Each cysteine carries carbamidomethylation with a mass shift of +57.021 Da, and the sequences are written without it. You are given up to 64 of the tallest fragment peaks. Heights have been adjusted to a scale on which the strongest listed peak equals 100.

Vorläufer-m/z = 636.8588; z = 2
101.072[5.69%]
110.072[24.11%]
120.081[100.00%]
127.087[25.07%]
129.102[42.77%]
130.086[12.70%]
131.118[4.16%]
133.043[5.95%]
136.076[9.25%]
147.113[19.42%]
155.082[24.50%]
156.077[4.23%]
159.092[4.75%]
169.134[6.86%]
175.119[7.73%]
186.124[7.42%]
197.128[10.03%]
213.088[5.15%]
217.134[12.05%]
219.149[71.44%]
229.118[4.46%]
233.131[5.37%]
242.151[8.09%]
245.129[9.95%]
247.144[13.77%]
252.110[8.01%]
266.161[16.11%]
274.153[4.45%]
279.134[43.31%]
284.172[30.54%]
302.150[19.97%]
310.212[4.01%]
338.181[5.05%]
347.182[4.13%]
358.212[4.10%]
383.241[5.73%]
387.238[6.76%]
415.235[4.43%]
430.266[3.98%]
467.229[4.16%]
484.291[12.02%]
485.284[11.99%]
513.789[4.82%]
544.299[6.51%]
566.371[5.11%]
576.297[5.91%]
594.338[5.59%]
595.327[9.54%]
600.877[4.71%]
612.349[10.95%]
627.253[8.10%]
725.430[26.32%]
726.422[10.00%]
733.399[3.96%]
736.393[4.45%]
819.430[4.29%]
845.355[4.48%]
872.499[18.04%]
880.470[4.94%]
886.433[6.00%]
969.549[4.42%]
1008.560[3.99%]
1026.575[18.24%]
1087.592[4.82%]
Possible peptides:
1. FVGPFLQTVHK - 99%
Modified residues: none | Molecular formula: C62H93N15O14 | Monoisotopic mass: 1271.7026 Da | Explained intensity: 72% | Bond coverage: 9 of 10 | Protein match: Dynein axonemal heavy chain 10 (DNAH10, Q8IVF4) | Residues: 1452-1462 | Taxon: Homo sapiens | Order taken from the database: F1-V2
Assignments: 120.081: imm(F); 219.149: a2; 129.102: y1-18; 284.172: y2; 725.430: y6; 127.087: internal GP-28; 155.082: internal GP; 110.072: imm(H); 302.150: internal GPF; 147.113: y1; 1026.575: y9; 872.499: y7; 266.161: y2-18; 247.144: b2; 130.086: y1-17; 217.134: internal PF-28; 484.291: y4; 485.284: y8^2+; 612.349: y5; 245.129: internal PF; 595.327: y5-17; 242.151: internal LQ; 383.241: y3; 101.072: imm(Q); 594.338: y5-18; 338.181: internal TVH; 513.789: y9^2+; 415.235: internal GPFL; 969.549: y8; 358.212: internal PFL; 1008.560: y9-18

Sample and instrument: The specimen is from Homo sapiens. The sample: material: ejaculated spermatozoa. For digestion, trypsin was used. Precursor fragmentation: HCD.